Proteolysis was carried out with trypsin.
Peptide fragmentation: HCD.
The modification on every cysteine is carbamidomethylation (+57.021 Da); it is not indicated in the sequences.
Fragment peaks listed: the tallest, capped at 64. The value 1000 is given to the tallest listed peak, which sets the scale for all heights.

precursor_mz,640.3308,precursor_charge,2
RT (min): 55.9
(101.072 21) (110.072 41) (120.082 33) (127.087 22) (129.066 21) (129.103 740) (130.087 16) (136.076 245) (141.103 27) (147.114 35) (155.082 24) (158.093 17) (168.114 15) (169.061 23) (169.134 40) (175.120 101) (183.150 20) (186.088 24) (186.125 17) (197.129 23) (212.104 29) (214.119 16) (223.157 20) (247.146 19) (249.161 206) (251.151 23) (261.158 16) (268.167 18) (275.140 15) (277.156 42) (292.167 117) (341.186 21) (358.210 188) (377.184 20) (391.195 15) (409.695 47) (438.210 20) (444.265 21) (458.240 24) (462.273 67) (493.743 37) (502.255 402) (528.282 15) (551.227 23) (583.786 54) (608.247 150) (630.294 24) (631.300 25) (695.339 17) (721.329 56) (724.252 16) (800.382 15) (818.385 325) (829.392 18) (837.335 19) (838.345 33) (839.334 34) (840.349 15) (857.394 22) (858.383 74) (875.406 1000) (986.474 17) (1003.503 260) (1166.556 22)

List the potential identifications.
IYKGPLGCSER [0.99]

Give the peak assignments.
- y8, 875.406
- y9(2+), 502.255
- y7, 818.385
- y9, 1003.503
- immonium Y, 136.076
- a2, 249.161
- y5, 608.247
- internal YK, 292.167
- y1, 175.120
- y8-17, 858.383
- b4, 462.273
- y6, 721.329
- y10(2+), 583.786
- y7(2+), 409.695
- b2, 277.156
- y9-17(2+), 493.743
- internal GP, 155.082
- y4, 551.227
- internal GP-28, 127.087
- y8-18, 857.394
- y10, 1166.556
- b4-18, 444.265
- y8(2+), 438.210
- internal GPL, 268.167
- internal KG, 186.125
- y9-17, 986.474
- y1-17, 158.093
- y7-18, 800.382
- y3, 391.195

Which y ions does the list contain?
y1, y3, y4, y5, y6, y7, y8, y9 and y10.

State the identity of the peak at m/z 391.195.
m/z 391.195: y3, the last 3 residues (SER), charge 1+.